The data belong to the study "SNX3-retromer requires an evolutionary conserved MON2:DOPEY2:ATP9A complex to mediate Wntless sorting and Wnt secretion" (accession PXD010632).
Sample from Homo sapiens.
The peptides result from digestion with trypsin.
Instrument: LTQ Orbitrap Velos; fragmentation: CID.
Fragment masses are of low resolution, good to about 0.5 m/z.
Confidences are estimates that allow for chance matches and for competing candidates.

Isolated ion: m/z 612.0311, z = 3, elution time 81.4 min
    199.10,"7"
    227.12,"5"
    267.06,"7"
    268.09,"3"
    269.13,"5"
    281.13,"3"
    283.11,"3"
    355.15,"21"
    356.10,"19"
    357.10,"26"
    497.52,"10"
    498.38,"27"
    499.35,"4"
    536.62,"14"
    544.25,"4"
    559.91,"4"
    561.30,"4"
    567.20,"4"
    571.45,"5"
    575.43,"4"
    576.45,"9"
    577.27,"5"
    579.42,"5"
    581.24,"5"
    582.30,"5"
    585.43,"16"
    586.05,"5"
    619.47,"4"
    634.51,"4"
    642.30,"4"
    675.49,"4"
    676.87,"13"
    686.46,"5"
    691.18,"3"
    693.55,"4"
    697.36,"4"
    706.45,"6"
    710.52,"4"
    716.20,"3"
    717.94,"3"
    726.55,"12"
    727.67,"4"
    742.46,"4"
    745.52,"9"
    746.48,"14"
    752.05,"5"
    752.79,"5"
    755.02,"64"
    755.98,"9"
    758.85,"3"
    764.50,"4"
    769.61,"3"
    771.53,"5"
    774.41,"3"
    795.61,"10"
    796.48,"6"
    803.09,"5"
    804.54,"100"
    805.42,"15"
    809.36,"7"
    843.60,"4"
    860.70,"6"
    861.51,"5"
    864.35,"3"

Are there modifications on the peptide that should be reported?
Yes, it is modified: a heavy SILAC label on K8, a heavy SILAC label on K15 and a heavy SILAC label on K16.

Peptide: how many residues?
Length: 16 residues.

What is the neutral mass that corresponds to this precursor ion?
In daltons, 1833.071, from (m/z − 1.00728) × 3.

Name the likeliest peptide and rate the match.
- LLVGVDEK[Label:13C(6)15N(2)]LNPEDIK[Label:13C(6)15N(2)]K[Label:13C(6)15N(2)] (confidence 99%)

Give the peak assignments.
227.12 [b2], 619.47 [y10(2+)], 676.87 [y11(2+)], 726.55 [y12(2+) or b7], 745.52 [y6], 755.02 [y13(2+)], 795.61 [y14-H2O(2+)], 804.54 [y14(2+)]